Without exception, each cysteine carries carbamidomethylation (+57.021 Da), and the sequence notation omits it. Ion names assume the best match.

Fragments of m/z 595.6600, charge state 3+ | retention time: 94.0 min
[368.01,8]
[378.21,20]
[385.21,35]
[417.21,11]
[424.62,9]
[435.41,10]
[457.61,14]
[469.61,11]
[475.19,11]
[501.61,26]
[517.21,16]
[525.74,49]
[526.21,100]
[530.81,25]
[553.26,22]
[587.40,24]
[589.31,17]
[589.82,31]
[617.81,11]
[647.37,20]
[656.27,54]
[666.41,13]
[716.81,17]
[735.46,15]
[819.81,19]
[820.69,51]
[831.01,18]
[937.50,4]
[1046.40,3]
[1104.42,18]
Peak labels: b10++ at 469.61, y4 at 475.19, b11++ at 526.21, b6 at 553.26, precursor-H2O+++ at 589.82, b13++ at 656.27, y6 at 735.46, b16++ at 819.81, b10 at 937.50
Possible peptides:
#1 LGSHASPTGELFLDNVK (90%)
Formula: C79H125N21O26
Calculated mass: 1783.9105 Da
Mass error: +26.7 ppm
Share of listed intensity explained: 39%
Bond coverage: 5 of 16
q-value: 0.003
Protein match: Acyl-CoA dehydrogenase domain-containing protein (dsmv_3829, S7VHI5)
Location: 30-46
Stretches of unproven order: L1-S6, P7-E10, F12-L13, D14-V16

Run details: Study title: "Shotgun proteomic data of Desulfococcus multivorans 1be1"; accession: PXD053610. Sample origin: Desulfococcus multivorans DSM 2059. Conditions of this sample: strain: 1be1 (DSM 2059); material: cells; extract: whole-cell lysate, tryptic digest (soluble proteins, shotgun). Protease for the digest: trypsin. Data were collected on Bruker Daltonics amaZon series. Fragments were measured at unit resolution, so match them within 0.5 m/z.